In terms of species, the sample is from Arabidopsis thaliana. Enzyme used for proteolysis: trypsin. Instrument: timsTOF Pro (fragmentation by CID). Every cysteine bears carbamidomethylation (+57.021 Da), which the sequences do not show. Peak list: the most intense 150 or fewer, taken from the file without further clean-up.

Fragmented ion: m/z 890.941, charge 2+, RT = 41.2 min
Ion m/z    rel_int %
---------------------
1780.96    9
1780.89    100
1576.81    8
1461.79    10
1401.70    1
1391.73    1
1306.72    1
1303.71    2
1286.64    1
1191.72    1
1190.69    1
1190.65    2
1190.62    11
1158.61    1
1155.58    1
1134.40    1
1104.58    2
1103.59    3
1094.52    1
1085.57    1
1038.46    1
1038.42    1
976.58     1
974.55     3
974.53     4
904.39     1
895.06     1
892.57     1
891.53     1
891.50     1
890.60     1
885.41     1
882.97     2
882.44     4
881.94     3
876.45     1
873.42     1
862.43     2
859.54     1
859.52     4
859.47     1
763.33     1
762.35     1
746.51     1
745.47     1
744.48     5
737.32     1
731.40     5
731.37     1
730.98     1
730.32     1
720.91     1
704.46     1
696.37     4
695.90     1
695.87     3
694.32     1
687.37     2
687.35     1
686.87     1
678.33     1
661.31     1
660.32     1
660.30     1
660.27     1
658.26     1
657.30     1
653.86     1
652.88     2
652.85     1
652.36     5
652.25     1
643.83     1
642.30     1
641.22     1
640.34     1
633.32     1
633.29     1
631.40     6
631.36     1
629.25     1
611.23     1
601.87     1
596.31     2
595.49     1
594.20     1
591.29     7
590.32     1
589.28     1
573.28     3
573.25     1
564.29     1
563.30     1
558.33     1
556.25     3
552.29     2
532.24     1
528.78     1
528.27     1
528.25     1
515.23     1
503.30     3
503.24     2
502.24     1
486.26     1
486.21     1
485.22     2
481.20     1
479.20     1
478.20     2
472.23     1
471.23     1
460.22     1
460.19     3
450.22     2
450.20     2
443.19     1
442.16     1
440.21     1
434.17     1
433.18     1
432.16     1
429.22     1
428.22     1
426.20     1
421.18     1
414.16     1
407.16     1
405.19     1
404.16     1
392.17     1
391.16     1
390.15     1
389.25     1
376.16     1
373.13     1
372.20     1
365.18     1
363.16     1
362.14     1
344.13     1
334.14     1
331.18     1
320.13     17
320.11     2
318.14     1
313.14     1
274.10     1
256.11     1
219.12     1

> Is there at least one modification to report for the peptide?
Modifications to report: none.

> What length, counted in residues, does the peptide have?
It has 16 residues.

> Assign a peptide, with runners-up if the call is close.
* GFDASLSEDDIKNTLR (prob. 99%)

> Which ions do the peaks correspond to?
- y3, 389.25
- y4, 503.30
- y5, 631.40
- y6, 744.48
- y7, 859.52
- y8, 974.53
- y9, 1103.59
- y9++, 552.29
- y10, 1190.62
- y11, 1303.71
- y11++, 652.36
- y12++, 695.87
- y13, 1461.79
- y13++, 731.40
- y14, 1576.81
- y15++, 862.43
- b3, 320.13
- b5, 478.20
- b6, 591.29
- b7, 678.33
- y9-H2O, 1085.57
- y11-NH3++, 643.83
- y12-H2O++, 686.87
- y12-NH3++, 687.35
- b5-H2O, 460.19
- b6-H2O, 573.28
- b7-H2O, 660.30
- b9-H2O, 904.39
- a5, 450.20
- p-H2O++, 881.94
- p-NH3++, 882.44
- p, 1780.89
- internal-DAS, 274.10
- internal-FDA, 334.14
- b5 isotope, 479.20
- y12++ isotope, 696.37
- y9 isotope, 1104.58

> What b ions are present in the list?
b3, b5, b6 and b7.

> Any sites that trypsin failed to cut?
Yes, 1; the enzyme did not cut after K12.

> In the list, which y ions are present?
y3, y4, y5, y6, y7, y8, y9, y10, y11, y12, y13, y14 and y15.